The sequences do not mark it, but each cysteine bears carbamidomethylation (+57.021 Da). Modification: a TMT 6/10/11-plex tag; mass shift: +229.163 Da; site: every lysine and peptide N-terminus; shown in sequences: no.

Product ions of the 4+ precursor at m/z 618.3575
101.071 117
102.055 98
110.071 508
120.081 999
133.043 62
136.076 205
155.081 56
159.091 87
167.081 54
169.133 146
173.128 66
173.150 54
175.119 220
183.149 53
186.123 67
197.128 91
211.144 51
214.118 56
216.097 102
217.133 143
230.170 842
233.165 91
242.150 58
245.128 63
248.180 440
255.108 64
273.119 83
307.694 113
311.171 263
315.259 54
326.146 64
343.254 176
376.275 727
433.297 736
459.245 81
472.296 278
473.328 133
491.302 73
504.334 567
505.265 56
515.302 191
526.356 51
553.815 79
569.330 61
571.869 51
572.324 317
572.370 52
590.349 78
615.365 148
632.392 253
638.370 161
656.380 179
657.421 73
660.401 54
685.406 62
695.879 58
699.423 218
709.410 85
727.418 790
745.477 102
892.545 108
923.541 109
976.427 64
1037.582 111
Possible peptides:
1) LEPSAPVNVGNTAVFLQAGK, 0.99
PTMs: only the fixed ones
Molecular formula: C106[13C]8H186N26[15N]2O32
Calculated mass: 2469.3997 Da
Mass error: +0.5 ppm
Share of listed intensity explained: 67%
Source protein: MICAL-like protein 2 (Micall2, Q3TN34)
Measured neutral mass: 2469.401 Da
Marked peaks: 101.071 is Q immonium | 102.055 is E immonium | 120.081 is F immonium | 169.133 is PV-CO internal | 186.123 is VN-CO internal | 197.128 is PV internal | 214.118 is VN internal | 216.097 is NT internal | 230.170 is tag ion | 242.150 is LQ internal | 255.108 is GNT-H2O internal | 273.119 is GNT internal | 311.171 is PVN internal | 315.259 is a(1) | 343.254 is b(1) | 376.275 is y(1) | 433.297 is y(2) | 472.296 is b(2) | 504.334 is y(3) | 615.365 is y(4)-NH3 | 632.392 is y(4) | 638.370 is b(4)-H2O | 656.380 is b(4) | 699.423 is a(5) | 709.410 is b(5)-H2O | 727.418 is b(5) | 745.477 is y(5) | 892.545 is y(6) | 923.541 is b(7) | 1037.582 is b(8)

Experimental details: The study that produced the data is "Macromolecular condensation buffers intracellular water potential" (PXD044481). This sample is of Mus musculus origin. Sample conditions: material: primary lung fibroblasts; tmt channels: control, hypoosmotic, hyperosmotic, low temperature, high temperature (duplicates) mixed in one run. Digestion of the proteins employed trypsin. Instrument = Q Exactive; fragmentation = HCD.